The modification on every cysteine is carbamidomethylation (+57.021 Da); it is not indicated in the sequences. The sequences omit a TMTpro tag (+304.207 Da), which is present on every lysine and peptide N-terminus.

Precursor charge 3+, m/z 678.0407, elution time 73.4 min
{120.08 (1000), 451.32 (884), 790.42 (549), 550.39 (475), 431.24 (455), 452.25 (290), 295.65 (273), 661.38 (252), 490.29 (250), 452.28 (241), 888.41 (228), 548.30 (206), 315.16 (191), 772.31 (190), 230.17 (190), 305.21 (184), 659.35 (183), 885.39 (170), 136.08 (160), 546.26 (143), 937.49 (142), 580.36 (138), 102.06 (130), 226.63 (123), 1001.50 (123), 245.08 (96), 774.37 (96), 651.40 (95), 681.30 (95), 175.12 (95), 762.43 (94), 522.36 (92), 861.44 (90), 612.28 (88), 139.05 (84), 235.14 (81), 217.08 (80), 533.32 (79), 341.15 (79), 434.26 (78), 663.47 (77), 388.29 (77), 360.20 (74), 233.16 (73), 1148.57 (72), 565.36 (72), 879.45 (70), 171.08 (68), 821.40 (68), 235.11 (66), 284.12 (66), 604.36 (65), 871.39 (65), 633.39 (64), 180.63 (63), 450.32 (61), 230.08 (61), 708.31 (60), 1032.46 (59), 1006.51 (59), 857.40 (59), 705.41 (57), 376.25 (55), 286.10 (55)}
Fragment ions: imm(E) (102.06), imm(F) (120.08), tag ion (305.21), b1 (434.26), y1 (451.32), b2 (548.30), y2 (550.39), a3 (633.39), b3 (661.38), y3 (663.47), a4 (762.43), b4 (790.42), b5 (937.49), b6-H2O (1006.51)
Best candidate: ENLEFSTDELVK 0.99
PTMs: only the fixed ones | Monoisotopic mass: 2031.1021 Da | Error: -0.9 ppm | Matched intensity: 42% | Bond coverage: 8 of 11 | Measured neutral mass: 2031.100 Da | Order not fixed by the main ion series: S6-E9
Probable co-eluting peptide: M[+15.9949]CCLFINDLDAGAGR, charge 3, m/z 678.32; its peaks: y1 (175.12), y4 (360.20), y5 (431.24), y6 (546.26), b2 (612.28), y7 (659.35), b3 (772.31), y8 (774.37), b4 (885.39), y9 (888.41), y10 (1001.50), b5 (1032.46), y11 (1148.57)

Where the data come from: Sample organism: Arabidopsis thaliana. Sample details: material: seedlings; medium: MS solid medium. The digestion used trypsin. Instrument: Q Exactive HF; fragmentation: HCD.